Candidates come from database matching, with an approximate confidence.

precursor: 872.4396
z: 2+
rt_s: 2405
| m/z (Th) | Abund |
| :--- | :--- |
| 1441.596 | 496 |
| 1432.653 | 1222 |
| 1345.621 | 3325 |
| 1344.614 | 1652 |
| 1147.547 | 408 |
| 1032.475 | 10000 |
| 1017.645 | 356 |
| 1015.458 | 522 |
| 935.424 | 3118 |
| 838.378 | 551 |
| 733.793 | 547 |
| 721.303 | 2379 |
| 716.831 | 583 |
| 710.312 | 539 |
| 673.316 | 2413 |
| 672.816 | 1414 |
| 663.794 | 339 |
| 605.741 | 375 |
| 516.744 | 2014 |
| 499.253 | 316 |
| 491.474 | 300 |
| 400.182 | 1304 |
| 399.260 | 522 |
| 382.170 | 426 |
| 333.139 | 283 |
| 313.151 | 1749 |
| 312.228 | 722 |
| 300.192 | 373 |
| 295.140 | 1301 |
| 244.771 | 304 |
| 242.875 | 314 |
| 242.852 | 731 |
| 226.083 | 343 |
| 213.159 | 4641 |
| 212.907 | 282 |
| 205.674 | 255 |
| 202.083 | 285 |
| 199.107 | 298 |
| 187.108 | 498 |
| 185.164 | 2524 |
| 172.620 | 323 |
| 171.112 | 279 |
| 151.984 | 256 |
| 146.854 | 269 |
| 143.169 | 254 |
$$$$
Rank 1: VLVSPTN[Deamidated]PPGATSSC[Carbamidomethyl]QK (toss-up) or VLVSPTNPPGATSSC[Carbamidomethyl]QK at M+1 (long shot)
Assignments, assuming the first: y6 at 710.312 | y8 at 838.378 | y9 at 935.424 | y10 at 1032.475 | y10^2+ at 516.744 | y13 at 1345.621 | y13^2+ at 673.316 | y14 at 1432.653 | y14^2+ at 716.831 | b2 at 213.159 | b3 at 312.228 | b4 at 399.260 | y10-17 at 1015.458 | a2 at 185.164 | int(PT-28) at 171.112 | int(VS) at 187.108 | int(PT) at 199.107 | int(LVS) at 300.192

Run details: Sample origin: Homo sapiens. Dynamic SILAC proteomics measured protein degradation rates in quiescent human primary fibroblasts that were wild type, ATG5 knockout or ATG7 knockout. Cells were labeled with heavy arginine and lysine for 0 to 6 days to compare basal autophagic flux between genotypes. The sample: strain: HCA2-hTert; material: primary fibroblasts; genotype: ATG7 knockout; treatment: heavy SILAC labeling (13C6 Arg, 13C6 Lys); time: 6 days of labeling; medium: SILAC MEM with 15% dialyzed FBS; setting: confluent quiescent culture. The enzyme used for digestion was trypsin. Fragmented by HCD.